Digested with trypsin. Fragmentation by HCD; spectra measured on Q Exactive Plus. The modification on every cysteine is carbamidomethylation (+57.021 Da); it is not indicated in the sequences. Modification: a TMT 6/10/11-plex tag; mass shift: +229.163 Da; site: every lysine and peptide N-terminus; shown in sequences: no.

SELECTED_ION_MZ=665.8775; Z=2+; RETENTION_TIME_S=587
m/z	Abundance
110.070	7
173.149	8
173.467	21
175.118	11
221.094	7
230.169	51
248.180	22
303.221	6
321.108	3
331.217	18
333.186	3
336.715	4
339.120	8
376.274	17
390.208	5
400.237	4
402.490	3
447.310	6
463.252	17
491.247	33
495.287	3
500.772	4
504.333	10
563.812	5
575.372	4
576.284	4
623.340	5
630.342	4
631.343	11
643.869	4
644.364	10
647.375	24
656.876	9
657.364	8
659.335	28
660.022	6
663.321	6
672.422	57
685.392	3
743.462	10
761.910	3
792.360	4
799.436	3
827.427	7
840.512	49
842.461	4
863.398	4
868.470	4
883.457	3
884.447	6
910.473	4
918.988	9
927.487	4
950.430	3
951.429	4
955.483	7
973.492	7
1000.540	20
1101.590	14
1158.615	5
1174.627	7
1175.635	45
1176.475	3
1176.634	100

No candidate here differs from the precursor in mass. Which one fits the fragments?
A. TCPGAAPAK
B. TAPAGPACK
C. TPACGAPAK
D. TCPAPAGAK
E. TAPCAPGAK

Candidate D: TCPAPAGAK.

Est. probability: 99%
Annotated peaks: y5+ (672.42) | cleaved tag (230.17) | y7+ (840.51) | b2+ (491.25) | b4+ (659.34) | y8+ (1000.54) | b1+ (331.22) | y1+ (376.27) | a2+ (463.25) | a4+ (631.34) | y6+ (743.46) | y3+ (504.33) | precursor-H2O++ (656.88) | precursor-NH3++ (657.36) | b6+ (827.43) | b8+ (955.48) | a1+ (303.22) | y2+ (447.31) | b7+ (884.45) | a8+ (927.49) | y4+ (575.37) | y5++ (336.72) | y8++ (500.77) | a6+ (799.44)